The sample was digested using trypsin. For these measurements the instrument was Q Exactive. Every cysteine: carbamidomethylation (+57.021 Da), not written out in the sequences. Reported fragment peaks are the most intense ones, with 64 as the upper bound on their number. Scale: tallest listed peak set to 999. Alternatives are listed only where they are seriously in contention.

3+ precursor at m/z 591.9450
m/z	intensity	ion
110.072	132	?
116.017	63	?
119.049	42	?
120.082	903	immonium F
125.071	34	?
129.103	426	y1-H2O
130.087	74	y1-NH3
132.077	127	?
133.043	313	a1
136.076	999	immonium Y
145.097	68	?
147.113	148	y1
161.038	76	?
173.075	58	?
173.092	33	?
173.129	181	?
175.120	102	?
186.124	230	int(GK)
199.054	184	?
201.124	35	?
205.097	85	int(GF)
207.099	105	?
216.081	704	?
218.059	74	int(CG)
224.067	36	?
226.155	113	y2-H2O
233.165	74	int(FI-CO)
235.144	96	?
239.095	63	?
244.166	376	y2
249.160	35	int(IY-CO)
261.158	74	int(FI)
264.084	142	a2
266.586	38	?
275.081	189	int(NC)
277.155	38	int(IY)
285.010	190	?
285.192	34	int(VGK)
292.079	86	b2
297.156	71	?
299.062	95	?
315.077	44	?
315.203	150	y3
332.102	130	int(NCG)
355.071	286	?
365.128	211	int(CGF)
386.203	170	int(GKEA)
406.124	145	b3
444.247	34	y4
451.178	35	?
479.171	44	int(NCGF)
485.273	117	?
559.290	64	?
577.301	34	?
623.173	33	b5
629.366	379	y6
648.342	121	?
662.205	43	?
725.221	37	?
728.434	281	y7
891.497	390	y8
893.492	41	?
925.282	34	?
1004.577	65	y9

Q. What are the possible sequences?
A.
  CMNCGFIYVGKEAPK 99%

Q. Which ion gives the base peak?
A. The peak at m/z 136.076 is immonium Y: the immonium ion of tyrosine.

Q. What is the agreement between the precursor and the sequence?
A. Computed m/z 591.9422, giving +4.7 ppm error.

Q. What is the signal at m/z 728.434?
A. m/z 728.434 is identified as y7, representing the last 7 residues (VGKEAPK), charge 1+.

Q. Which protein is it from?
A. Rubrerythrin (rbr, A0A0B7GXI4, Treponema phagedenis), residues 158 to 172.